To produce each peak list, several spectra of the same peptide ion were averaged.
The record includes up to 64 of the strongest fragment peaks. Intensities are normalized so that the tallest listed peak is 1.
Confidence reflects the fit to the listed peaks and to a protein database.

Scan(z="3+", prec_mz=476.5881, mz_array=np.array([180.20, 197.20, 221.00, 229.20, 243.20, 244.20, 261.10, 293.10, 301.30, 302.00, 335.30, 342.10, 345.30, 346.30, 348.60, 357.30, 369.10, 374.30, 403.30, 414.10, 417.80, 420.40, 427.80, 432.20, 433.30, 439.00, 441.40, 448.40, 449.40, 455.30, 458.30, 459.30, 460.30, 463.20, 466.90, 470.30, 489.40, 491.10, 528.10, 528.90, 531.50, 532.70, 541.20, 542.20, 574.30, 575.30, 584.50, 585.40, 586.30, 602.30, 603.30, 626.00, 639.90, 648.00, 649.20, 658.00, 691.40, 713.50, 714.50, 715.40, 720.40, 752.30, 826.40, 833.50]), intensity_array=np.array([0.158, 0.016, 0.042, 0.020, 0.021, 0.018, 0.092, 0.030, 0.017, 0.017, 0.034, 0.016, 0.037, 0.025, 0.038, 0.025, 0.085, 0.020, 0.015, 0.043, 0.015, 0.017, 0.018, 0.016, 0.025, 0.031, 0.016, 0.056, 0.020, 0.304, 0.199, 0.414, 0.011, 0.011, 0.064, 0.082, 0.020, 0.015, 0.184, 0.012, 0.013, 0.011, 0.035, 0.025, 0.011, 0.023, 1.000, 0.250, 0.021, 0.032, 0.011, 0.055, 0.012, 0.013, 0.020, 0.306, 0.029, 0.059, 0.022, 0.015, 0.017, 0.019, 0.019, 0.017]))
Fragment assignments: {"335.30": "y2 +C(+57.02)R", "448.40": "y3 +I", "585.40": "y4 +H", "713.50": "y5 +Q", "470.30": "y7++ +IL", "528.10": "y8++ +D", "584.50": "y9++ +I", "658.00": "y10++ +M(+15.99)", "261.10": "b2 +IM(+15.99)", "374.30": "b3 +I", "489.40": "b4 +D", "602.30": "b5 +I", "243.20": "b2-H2O", "449.40": "y3 13C", "586.30": "y4 13C", "603.30": "b5 13C", "714.50": "y5 13C"}
Peptide call: IM(+15.99)IDILQHIC(+57.02)R
Confidence in the match: very high, 99%
Also possible: -
Elemental formula: C61H106N18O17S2
Calculated monoisotopic mass: 1426.7425 Da
Matched intensity: 51%
Protein's organism: Schizosaccharomyces pombe
Stretches of unproven order: C10-R11

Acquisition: Taxon: Schizosaccharomyces pombe. Ion dissociation was performed by CID. Fragment tolerance: 0.5 m/z.